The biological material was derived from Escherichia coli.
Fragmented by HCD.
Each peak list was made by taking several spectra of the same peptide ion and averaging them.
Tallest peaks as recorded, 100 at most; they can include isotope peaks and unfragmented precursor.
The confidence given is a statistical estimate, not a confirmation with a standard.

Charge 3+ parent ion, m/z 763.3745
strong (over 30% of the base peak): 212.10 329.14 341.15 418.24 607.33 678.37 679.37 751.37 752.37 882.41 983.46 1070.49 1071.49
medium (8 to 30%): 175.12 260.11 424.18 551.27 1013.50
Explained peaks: y1 175.12 | PN internal 212.10 | PNE internal 341.15 | y4 418.24 | b10-H2O^2+ 551.27 | b5 607.33 | b6 678.37 | b6 isotope 679.37 | y7 751.37 | y7 isotope 752.37 | y8 882.41 | y9 983.46 | y10 1070.49 | y10 isotope 1071.49
Plausible peptides:
- ERHIAAPNETVSTMGFEAATR: probable, 90%
Mods: none; Source protein: Beta-ketoacyl-[acyl-carrier-protein] synthase III (fabH, P0A6R0); Residues: 41-61; Taxon: Escherichia coli